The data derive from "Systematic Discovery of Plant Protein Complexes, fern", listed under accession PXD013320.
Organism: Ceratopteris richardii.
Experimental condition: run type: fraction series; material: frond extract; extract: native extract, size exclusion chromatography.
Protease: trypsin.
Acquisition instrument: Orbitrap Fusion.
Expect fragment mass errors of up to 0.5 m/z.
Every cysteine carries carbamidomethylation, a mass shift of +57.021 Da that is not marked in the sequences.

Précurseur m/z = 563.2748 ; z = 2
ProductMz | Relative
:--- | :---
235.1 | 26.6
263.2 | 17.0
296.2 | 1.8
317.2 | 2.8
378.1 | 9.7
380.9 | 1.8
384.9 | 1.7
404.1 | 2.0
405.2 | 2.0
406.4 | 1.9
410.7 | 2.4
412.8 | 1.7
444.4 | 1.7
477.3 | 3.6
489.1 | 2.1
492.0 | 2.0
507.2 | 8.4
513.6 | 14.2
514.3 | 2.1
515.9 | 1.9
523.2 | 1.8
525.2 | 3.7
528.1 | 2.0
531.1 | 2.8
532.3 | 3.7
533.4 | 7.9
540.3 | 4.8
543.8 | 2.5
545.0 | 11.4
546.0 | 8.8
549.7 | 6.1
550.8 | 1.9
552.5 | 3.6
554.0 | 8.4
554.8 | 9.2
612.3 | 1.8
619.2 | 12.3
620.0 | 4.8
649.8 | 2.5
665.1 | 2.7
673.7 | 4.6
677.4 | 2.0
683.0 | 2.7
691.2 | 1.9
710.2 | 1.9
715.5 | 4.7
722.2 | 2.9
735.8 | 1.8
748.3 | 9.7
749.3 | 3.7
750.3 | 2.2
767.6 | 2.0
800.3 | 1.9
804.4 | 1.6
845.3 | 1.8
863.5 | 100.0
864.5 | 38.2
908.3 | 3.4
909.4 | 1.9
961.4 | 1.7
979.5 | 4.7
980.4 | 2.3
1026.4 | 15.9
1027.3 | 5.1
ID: VYDESQSVAK (confidence 0.99)
Elemental formula: C48H76N12O19
Theoretical neutral mass: 1124.5350 Da
Error: +0.1 ppm
Share of listed intensity explained: 70%
Cleavages seen: 9 of 9
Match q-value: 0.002
Protein: Thioredoxin domain-containing protein (KP509_36G009200, A0A8T2QAN1)
Protein positions: 103-112
Protein's organism: Ceratopteris richardii
Observed mass: 1124.535 Da
Explained peaks:
  317.2 y3
  404.1 y4
  532.3 y5
  619.2 y6
  748.3 y7
  863.5 y8
  1026.4 y9
  513.6 y9++
  263.2 b2
  378.1 b3
  507.2 b4
  722.2 b6
  908.3 b8
  979.5 b9
  514.3 y5-H2O
  489.1 b4-H2O
  235.1 a2
  554.0 prec-H2O++
  620.0 y6 M+1
  749.3 y7 M+1
  864.5 y8 M+1
  909.4 b8 M+1
  980.4 b9 M+1
  1027.3 y9 M+1